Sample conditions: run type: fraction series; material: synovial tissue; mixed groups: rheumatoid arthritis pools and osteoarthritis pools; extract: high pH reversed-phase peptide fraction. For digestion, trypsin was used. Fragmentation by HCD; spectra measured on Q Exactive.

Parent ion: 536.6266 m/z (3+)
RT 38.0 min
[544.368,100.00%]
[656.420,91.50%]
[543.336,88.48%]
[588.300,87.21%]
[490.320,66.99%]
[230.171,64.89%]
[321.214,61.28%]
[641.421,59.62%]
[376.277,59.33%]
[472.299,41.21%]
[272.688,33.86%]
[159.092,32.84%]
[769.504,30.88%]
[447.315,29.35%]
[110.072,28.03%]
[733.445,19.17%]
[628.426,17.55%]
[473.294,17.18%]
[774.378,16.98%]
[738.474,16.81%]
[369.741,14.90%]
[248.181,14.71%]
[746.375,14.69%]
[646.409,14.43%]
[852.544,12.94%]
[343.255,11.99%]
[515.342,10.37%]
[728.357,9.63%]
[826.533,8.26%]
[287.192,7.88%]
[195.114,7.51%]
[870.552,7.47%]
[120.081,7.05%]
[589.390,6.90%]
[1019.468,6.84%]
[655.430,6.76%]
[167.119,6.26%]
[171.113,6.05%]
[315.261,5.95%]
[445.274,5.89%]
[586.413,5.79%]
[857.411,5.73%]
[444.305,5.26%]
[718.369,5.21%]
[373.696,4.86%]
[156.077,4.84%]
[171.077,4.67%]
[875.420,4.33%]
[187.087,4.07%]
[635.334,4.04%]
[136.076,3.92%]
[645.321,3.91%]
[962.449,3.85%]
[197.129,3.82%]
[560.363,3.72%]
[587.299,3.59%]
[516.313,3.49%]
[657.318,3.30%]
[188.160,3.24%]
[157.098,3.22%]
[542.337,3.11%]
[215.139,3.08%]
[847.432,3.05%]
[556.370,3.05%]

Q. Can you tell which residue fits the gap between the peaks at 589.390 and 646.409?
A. gap=57.019; residue=glycine (G); residue mass=57.021

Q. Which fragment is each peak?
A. 159.09 [Imm-W]; 230.17 [cleaved tag]; 287.19 [b1]; 376.28 [y1]; 445.27 [a2]; 473.29 [y2-NH3]; 490.32 [y2]; 588.30 [b3]; 589.39 [y3]; 646.41 [y4]; 733.45 [y5]; 774.38 [b4]; 847.43 [a5]; 857.41 [b5-H2O]; 875.42 [b5]; 962.45 [b6]

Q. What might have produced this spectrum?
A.
1. [TMT6plex]-GWDWTSGVNK[TMT6plex] [0.99]
Probably mixed in: [TMT6plex]-LEAIITPPPAK[TMT6plex] [z=3] - 447.32 [y2]; 472.30 [b2]; 543.34 [b3]; 544.37 [y3]; 641.42 [y4]; 656.42 [b4]; 738.47 [y5]; 769.50 [b5]; 870.55 [b6]